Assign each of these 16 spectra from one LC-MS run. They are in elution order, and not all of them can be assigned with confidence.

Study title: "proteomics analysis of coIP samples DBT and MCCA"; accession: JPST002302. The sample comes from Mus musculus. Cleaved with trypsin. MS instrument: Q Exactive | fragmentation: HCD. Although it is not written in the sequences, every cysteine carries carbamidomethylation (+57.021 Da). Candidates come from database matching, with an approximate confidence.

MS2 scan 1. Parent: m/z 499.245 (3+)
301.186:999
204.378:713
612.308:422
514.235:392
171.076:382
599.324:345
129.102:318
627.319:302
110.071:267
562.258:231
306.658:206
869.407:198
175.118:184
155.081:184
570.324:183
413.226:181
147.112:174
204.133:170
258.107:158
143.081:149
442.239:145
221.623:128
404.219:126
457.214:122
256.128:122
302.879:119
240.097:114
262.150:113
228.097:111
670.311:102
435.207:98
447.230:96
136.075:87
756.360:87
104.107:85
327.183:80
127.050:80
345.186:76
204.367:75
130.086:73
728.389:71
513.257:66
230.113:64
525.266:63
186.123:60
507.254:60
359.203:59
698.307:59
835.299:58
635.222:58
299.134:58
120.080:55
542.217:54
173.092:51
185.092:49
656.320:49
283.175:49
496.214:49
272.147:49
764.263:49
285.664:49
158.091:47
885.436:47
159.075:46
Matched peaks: y1-NH3 (158.091); y1 (175.118); y4^2+ (221.623); int. P[Oxidation]GS-H2O (240.097); int. P[Oxidation]GS (258.107); y6^2+ (306.658); y3 (345.186); y9^2+ (435.207); y4 (442.239); b4 (457.214); b5 (514.235); a6 (599.324); y6 (612.308); b6 (627.319); y14^2+ (670.311); y8 (756.360); y9 (869.407)
Top hit: RGQDGIP[Oxidation]GSP[Oxidation]GPP[Oxidation]GR (prob. 75%)

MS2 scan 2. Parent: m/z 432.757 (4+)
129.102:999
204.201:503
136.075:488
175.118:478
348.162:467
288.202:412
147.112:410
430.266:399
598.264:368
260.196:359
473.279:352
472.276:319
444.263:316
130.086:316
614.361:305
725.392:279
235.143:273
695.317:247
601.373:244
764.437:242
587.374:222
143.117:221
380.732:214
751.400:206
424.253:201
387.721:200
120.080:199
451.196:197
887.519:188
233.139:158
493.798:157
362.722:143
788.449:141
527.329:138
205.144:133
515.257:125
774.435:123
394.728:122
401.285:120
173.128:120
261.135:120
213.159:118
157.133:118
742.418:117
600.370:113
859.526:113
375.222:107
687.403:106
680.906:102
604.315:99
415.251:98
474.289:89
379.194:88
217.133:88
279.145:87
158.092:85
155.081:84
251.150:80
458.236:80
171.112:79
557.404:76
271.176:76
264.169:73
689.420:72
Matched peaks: a2 (129.102); y1-NH3 (158.092); y1 (175.118); y5^2+ (264.169); y2-NH3 (271.176); y2 (288.202); b8^2+ (387.721); y3 (401.285); b9^2+ (444.263); b10^2+ (493.798); y5 (527.329); y6 (614.361); y13-NH3^2+ (680.906); y13^2+ (689.420); y7-NH3 (725.392); y7 (742.418); b8 (774.435); a9 (859.526); b9 (887.519)
Top hit: VGGHLRPGIVQSGS[Dehydrated]IIR (prob. 85%)

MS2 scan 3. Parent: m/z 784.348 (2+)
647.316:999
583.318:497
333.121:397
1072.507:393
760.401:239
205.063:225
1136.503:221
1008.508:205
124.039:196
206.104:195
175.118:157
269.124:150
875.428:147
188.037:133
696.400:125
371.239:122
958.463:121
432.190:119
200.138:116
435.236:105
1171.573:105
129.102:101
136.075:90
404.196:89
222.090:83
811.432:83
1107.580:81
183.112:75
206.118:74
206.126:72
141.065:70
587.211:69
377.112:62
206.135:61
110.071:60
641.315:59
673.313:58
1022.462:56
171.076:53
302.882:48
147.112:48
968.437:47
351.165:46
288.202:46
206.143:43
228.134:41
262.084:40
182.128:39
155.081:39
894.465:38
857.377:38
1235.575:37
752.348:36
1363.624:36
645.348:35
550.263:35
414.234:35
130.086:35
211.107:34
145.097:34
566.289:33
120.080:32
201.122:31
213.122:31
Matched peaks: b2-CH4SO (141.065); y1 (175.118); b2 (205.063); b3-CH4SO (269.124); y2 (288.202); b3 (333.121); a4 (404.196); b4 (432.190); y11-H2O^2+ (673.313); precursor-CH4SO^2+ (752.348); y8 (1022.462); y9 (1136.503); y10 (1235.575); y11 (1363.624)
Top hit: GM[Oxidation]QVNM[Dioxidation]DIPDMLR (prob. 70%); else GM[Oxidation]QVNMDIPDM[Dioxidation]LR (prob. 15%)
Same sequence; the site is what is uncertain.

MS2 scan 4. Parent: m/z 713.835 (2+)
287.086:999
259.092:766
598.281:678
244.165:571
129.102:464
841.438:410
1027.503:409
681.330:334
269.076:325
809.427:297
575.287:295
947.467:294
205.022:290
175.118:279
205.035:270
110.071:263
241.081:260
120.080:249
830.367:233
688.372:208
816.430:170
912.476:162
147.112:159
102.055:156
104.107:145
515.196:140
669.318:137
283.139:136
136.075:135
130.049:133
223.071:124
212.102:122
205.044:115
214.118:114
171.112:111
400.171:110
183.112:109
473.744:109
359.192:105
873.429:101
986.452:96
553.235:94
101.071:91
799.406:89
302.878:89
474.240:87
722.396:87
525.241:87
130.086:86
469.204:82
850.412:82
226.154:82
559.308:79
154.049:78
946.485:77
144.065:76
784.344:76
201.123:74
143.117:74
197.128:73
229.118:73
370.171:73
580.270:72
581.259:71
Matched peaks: imm. E (102.055); y1-H2O (129.102); a1 (130.049); y1-NH3 (130.086); y1 (147.112); y2-H2O (226.154); y2 (244.165); a2 (259.092); b2-H2O (269.076); int. APN (283.139); b2 (287.086); y3 (359.192); int. PNAS (370.171); b3 (400.171); b4 (515.196); y5 (559.308); int. PNASLD (598.281); y8 (841.438); y9 (912.476); y10 (1027.503)
Top hit: [Acetyl]-DEIDAPNASLDPK (prob. 75%)

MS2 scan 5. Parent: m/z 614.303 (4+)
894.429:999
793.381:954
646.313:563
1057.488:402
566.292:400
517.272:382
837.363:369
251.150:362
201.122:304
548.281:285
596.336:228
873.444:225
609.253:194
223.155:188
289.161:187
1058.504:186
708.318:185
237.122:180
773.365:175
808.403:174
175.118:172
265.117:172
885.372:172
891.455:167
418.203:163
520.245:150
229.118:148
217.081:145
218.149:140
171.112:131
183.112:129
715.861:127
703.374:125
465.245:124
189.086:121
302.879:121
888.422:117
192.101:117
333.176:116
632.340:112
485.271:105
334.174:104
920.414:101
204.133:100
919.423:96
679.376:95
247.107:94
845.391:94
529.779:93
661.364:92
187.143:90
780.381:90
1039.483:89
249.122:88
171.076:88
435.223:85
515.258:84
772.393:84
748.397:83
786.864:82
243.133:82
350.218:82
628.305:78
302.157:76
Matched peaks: y2-NH3 (201.122); y2 (218.149); a2 (223.155); b2 (251.150); y3 (333.176); b3 (350.218); b4 (465.245); y10^2+ (529.779); b5-H2O (548.281); b5 (566.292); b6-H2O (661.364); b6 (679.376); y14^2+ (715.861); b7-H2O (748.397); y15^2+ (780.381); y8 (808.403); y17^2+ (888.422)
Top hit: HLVDTISEEGDTVHLTSSISN[Deamidated]AK (prob. 98%)

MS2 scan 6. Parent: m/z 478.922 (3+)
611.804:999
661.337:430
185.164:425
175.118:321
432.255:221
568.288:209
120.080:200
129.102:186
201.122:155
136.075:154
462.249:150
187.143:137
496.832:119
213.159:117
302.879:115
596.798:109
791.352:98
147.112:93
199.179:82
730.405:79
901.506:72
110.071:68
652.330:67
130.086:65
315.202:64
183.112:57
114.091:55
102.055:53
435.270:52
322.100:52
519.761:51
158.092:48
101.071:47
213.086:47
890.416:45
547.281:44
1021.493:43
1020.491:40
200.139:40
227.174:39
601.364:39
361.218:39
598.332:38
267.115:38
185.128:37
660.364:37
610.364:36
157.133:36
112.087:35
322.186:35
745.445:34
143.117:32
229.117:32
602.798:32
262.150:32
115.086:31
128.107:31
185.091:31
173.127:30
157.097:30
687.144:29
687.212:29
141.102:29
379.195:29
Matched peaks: imm. Q (101.071); imm. R-NH3 (112.087); int. SP-CO (157.097); y1-NH3 (158.092); y1 (175.118); int. SP (185.091); a2 (185.164); int. LD-CO (201.122); b2 (213.159); int. LD (229.117); int. SPD[Cation:Na] (322.100); y3 (361.218); y10^3+ (379.195); y4 (432.255); y9^2+ (519.761); y5 (547.281); y10^2+ (568.288); y11-H2O^2+ (602.798); y11^2+ (611.804); y12-H2O^2+ (652.330); y6 (660.364); y12^2+ (661.337); y8 (901.506); y9-NH3 (1021.493)
Top hit: IVSPDLQLDASVR plus a sodium ion in place of a proton (+21.982 Da), site not determined (prob. 90%)

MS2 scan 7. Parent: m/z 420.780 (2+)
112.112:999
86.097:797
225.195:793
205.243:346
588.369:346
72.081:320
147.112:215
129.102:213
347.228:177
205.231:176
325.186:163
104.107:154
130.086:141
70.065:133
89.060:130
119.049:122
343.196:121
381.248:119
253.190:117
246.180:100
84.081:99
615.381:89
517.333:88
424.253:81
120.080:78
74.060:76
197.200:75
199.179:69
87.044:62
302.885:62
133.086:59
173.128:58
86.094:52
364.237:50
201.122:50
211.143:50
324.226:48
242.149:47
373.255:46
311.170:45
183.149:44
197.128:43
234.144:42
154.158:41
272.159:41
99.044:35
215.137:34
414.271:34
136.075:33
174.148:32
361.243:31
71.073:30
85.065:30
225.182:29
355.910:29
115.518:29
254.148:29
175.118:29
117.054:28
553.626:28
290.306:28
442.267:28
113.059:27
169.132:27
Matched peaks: imm. V (72.081); imm. T (74.060); imm. K-NH3 (84.081); imm. L/I (86.097); a1 (112.112); y1-H2O (129.102); y1-NH3 (130.086); y1 (147.112); int. TV-CO (173.128); int. IT-H2O (197.128); int. TV (201.122); int. IT (215.137); a2 (225.195); int. LAG (242.149); y2 (246.180); b2 (253.190); int. GIT-H2O (254.148); int. GIT (272.159); b3 (324.226); int. AGIT (343.196); y3 (347.228); b4 (381.248); y5 (517.333); y6 (588.369)
Top hit: [Delta:H(2)C(2)]-LLAGITVK (prob. 90%)

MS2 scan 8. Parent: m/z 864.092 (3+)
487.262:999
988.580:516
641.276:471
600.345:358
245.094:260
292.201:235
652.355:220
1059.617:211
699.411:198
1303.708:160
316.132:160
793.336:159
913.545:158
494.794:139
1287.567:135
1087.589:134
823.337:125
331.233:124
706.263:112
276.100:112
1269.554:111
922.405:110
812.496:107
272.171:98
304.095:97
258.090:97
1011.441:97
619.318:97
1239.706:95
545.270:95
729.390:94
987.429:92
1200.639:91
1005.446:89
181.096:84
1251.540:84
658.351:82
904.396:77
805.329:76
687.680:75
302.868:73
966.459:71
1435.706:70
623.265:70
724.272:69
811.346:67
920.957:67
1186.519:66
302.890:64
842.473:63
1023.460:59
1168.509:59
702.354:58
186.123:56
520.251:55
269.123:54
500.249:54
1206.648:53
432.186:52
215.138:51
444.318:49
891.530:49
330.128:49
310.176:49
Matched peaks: int. PGN (269.123); a2 (276.100); b2 (304.095); int. PM[Oxidation]A (316.132); y3 (331.233); int. PGNY (432.186); y4 (444.318); y9^2+ (494.794); int. PEGHV (520.251); int. PGNYL (545.270); int. PEGHVV (619.318); y12^2+ (652.355); int. PGNYLI (658.351); b6-H2O (706.263); b6 (724.272); b7-H2O (805.329); b7 (823.337); y8 (891.530); b8-H2O (904.396); b8 (922.405); y9 (988.580); b9-H2O (1005.446); b9 (1023.460); y10 (1059.617); b10-H2O (1168.509); b10 (1186.519); y11 (1206.648); y12-CH4SO (1239.706); b11-H2O (1269.554); b11 (1287.567); y12 (1303.708)
Top hit: E[Methyl]CPEGHVVTYTPM[Oxidation]APGNYLIAIK (prob. 80%); else ECPE[Methyl]GHVVTYTPM[Oxidation]APGNYLIAIK (prob. 5%)
Same sequence; the site is what is uncertain.

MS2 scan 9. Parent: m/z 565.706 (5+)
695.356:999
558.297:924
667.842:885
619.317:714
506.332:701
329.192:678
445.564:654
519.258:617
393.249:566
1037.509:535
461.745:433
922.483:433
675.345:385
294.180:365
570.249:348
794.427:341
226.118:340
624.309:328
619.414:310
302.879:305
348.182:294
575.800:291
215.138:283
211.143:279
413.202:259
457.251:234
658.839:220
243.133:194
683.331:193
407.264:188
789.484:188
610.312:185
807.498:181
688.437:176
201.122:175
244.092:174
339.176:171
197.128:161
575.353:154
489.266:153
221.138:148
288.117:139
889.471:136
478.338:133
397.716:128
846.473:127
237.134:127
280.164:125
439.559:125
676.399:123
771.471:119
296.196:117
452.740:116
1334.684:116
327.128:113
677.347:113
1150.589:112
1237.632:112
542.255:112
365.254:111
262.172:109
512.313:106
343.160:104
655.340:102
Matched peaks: int. PV (197.128); int. LS (201.122); b2 (211.143); int. EL-CO (215.138); int. PQ (226.118); int. VH (237.134); int. EL (243.133); int. DGA (244.092); int. TGE (288.117); int. PPV (294.180); int. PVV (296.196); y3 (329.192); y6-H2O^2+ (339.176); int. DGAV (343.160); y6^2+ (348.182); int. PPVV (393.249); y7^2+ (397.716); b4 (407.264); int. PSID (413.202); y13^3+ (445.564); y9-H2O^2+ (452.740); y4 (457.251); y9^2+ (461.745); a5 (478.338); b5 (506.332); y10^2+ (519.258); y5 (558.297); int. PQGTGE (570.249); y11^2+ (575.800); y12-H2O^2+ (610.312); y12^2+ (619.317); b6 (619.414); y13-H2O^2+ (658.839); y13^2+ (667.842); y6-H2O (677.347); b7-H2O (688.437); y6 (695.356); b8-H2O (789.484); y7 (794.427); b8 (807.498); y9 (922.483); y10 (1037.509); y11 (1150.589); y12 (1237.632); y13 (1334.684)
Top hit: LPPVVLSTPQGTGELPSIDGAVHTQPGR at M+1 (prob. 98%)

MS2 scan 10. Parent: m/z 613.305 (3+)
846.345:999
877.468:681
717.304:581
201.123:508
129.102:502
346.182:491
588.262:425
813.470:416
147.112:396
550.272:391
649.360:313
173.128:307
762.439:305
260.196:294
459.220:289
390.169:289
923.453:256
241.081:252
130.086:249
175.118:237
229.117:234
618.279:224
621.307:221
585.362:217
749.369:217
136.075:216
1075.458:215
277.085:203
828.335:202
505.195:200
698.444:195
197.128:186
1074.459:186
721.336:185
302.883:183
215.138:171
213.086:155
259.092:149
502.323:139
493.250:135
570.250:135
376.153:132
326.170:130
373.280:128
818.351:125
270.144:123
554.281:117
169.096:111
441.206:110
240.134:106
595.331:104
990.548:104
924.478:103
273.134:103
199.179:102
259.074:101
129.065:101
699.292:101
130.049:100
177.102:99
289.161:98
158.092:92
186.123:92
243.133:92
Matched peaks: y1-H2O (129.102); y1-NH3 (130.086); y1 (147.112); b2-NH3 (169.096); b2 (186.123); y2 (260.196); y3 (373.280); int. DIM[Oxidation] (376.153); int. IM[Oxidation]E (390.169); b5-H2O (441.206); b5 (459.220); y4 (502.323); int. DIM[Oxidation]E (505.195); b6-H2O (570.250); y5-CH4SO (585.362); b6 (588.262); y5 (649.360); y6-CH4SO (698.444); b7-H2O (699.292); b7 (717.304); y6 (762.439); y7-CH4SO (813.470); a8 (818.351); b8-H2O (828.335); b8 (846.345); y7 (877.468); y8 (990.548); b10 (1074.459); b10 iso1 (1075.458)
Top hit: KGSGEEEEIDIM[Oxidation]ELLK at M+2 (prob. 99%)

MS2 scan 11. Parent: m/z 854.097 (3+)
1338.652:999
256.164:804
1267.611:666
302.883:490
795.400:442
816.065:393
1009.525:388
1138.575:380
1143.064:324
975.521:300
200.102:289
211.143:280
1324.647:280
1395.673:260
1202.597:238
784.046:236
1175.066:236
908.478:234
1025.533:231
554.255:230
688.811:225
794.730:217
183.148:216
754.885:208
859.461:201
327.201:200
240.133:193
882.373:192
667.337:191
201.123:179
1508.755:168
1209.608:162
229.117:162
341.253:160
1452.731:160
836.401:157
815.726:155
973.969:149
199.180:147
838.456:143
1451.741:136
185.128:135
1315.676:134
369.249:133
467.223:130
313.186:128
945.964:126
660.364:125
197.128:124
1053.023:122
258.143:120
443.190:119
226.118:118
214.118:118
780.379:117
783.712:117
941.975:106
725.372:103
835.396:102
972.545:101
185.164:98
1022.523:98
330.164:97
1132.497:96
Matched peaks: a2 (183.148); b2 (211.143); y5 (660.364); y21^3+ (815.726); y21^3+ iso1 (816.065); y7 (859.461); y8 (972.545); y10 (1202.597); y11 (1315.676); b12-H2O (1338.652)
Top hit: LPPM[Oxidation]SEELSDKIDDLAQEIKDR at M+2 (prob. 70%); else LPP[Oxidation]MSEELSDKIDDLAQEIKDR at M+2 (prob. 10%)
Same sequence; the site is what is uncertain.

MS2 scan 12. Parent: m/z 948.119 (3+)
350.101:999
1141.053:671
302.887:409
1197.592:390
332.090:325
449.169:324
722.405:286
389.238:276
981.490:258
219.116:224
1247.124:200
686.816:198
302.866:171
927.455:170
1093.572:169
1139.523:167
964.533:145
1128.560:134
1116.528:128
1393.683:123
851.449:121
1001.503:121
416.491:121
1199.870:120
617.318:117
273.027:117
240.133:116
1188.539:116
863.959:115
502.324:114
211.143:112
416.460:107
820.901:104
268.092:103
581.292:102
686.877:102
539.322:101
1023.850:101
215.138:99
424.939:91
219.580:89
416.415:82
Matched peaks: int. LT (215.138); b3-H2O (332.090); b3 (350.101); y3 (389.238); b4 (449.169); y4 (502.324); y6 (722.405); y7 (851.449); y8 (964.533); y18^2+ (981.490); y9 (1093.572); y20^2+ (1141.053); y21^2+ (1197.592); y22^2+ (1247.124); y13 (1393.683)
Top hit: DSM[Oxidation]VLTW[Dioxidation]TRPVDDGGAEIEGYILEK (prob. 40%)

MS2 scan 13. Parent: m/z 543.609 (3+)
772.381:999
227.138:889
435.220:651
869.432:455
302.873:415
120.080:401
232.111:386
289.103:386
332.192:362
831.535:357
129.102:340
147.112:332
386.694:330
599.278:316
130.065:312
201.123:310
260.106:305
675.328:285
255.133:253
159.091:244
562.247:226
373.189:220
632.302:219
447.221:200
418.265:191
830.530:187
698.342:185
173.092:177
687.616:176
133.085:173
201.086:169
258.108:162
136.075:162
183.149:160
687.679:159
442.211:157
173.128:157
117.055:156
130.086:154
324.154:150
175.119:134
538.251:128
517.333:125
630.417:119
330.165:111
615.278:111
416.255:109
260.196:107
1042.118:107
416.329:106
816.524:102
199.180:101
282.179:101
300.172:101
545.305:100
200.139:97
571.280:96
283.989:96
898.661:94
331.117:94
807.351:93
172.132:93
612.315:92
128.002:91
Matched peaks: y1-H2O (129.102); y1-NH3 (130.086); y1 (147.112); imm. W (159.091); y2-H2O (200.139); y2-NH3 (201.123); a2 (232.111); b2 (260.106); y4 (332.192); b3 (373.189); y8^2+ (386.694); y9^2+ (435.220); b4-H2O (442.211); y5 (447.221); int. PPLDD (538.251); y6 (562.247); y7 (675.328); y8 (772.381); y9 (869.432)
Top hit: CVLSWLPPLDDGGAK at M+1 (prob. 99%)

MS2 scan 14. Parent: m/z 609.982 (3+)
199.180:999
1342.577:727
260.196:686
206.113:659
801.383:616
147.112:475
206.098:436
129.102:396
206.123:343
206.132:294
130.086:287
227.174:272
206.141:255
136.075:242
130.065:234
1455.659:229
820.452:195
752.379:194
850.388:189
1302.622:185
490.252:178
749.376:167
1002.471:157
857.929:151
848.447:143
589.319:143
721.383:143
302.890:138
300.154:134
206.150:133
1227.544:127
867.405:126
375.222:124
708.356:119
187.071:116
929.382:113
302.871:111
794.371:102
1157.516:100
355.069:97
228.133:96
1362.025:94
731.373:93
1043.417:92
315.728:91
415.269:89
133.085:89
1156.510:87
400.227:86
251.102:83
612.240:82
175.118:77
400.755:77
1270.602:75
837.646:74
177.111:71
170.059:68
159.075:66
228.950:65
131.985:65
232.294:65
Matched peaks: -
Top hit: not identified

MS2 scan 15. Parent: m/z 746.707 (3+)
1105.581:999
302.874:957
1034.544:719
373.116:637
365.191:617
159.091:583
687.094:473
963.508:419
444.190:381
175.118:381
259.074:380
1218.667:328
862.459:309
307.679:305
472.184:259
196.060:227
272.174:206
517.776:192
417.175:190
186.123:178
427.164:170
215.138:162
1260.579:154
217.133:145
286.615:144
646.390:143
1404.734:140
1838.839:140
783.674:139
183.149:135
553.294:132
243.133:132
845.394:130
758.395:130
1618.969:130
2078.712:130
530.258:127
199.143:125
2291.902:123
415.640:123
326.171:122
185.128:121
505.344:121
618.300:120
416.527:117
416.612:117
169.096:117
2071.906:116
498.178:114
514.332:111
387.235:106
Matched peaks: imm. W (159.091); y1 (175.118); int. LA (185.128); int. LT (215.138); int. EL (243.133); b2-H2O (259.074); b3-H2O (373.116); y3-NH3 (387.235); int. TEW (417.175); b4-H2O (472.184); y9^2+ (517.776); int. LTEW (530.258); y10^2+ (553.294); y5 (646.390); y13-H2O^2+ (758.395); y7 (862.459); y8 (963.508); y9 (1034.544); y10 (1105.581); y11 (1218.667); y12 (1404.734)
Top hit: EM[Oxidation]NVLTEWLAATDTELTKR at M+1 (prob. 90%)

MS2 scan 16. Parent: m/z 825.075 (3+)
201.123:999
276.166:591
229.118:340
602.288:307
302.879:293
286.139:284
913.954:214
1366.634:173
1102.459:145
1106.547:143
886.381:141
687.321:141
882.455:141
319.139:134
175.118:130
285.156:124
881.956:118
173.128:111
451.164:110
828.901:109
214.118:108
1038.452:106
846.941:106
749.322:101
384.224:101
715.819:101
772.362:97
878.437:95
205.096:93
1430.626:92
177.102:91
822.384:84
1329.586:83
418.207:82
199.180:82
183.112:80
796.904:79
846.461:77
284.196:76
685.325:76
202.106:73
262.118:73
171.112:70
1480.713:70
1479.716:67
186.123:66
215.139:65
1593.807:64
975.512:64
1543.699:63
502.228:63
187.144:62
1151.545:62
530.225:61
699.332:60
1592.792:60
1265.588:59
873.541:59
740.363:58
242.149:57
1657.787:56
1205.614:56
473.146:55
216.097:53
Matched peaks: int. IG (171.112); y1 (175.118); int. GF-CO (177.102); int. NV-CO (186.123); int. LT-CO (187.144); a2 (201.123); int. GF (205.096); int. NV (214.118); int. LT (215.139); int. TN (216.097); b2 (229.118); int. FN (262.118); y2 (276.166); int. AVL (284.196); int. NVA (285.156); b3 (286.139); int. GFN (319.139); int. NVAV (384.224); int. GFNV (418.207); b5-NH3 (530.225); y5 (602.288); y6-CH4SO (685.325); y12^2+ (715.819); y13-CH4SO^2+ (740.363); y6 (749.322); y13^2+ (772.362); y14-CH4SO^2+ (796.904); y7-CH4SO (822.384); y14^2+ (828.901); y15^2+ (878.437); y16-CH4SO^2+ (881.956); y16-CH4SO^2+ iso1 (882.455); y7 (886.381); y16^2+ (913.954); y9-CH4SO (1038.452); y9 (1102.459); y10-CH4SO (1151.545); y11-CH4SO (1265.588); y11 (1329.586); y12-CH4SO (1366.634); y12 (1430.626); y13-CH4SO (1479.716); y13-CH4SO iso1 (1480.713); y13 (1543.699); y14-CH4SO (1592.792); y14-CH4SO iso1 (1593.807)
Top hit: DIGFNVAVLLTNLSEHM[Oxidation]PNDTR at M+1 (prob. 90%); else DIGFN[Deamidated]VAVLLTNLSEHM[Oxidation]PNDTR (prob. 5%)
Either deamidation, or the instrument picked a heavier isotope.